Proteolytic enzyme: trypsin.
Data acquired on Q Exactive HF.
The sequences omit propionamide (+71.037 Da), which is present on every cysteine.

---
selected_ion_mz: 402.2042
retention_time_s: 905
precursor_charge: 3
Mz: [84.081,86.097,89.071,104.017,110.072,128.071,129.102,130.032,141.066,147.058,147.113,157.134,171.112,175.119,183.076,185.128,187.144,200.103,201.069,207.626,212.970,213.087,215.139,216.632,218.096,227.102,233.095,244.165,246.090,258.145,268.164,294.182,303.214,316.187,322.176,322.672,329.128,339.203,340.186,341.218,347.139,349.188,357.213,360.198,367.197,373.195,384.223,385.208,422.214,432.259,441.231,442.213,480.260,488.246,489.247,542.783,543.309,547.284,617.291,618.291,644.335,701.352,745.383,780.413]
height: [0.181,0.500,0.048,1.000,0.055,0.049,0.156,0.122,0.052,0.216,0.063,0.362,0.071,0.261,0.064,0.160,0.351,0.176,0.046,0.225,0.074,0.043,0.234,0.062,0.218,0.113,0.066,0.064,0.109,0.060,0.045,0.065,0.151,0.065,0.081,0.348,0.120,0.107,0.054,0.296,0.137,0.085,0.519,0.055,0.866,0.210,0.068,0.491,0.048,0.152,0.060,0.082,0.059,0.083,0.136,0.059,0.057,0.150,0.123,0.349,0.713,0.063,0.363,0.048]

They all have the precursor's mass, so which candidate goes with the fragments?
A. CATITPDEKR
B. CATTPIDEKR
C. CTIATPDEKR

Answer: A (CATITPDEKR). Count the b and y ions that match: 12 for A, 8 for B and 9 for C.

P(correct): 99%
Assigned peaks:
mz,ion
84.081,immonium K-NH3
86.097,immonium L/I
147.058,a1
175.119,y1
207.626,y3-H2O++
216.632,y3++
218.096,a2
246.090,b2
303.214,y2
316.187,TIT internal
322.672,y5++
329.128,b3-H2O
347.139,b3
373.195,y6++
432.259,y3
442.213,b4-H2O
480.260,y8++
547.284,y4
644.335,y5
745.383,y6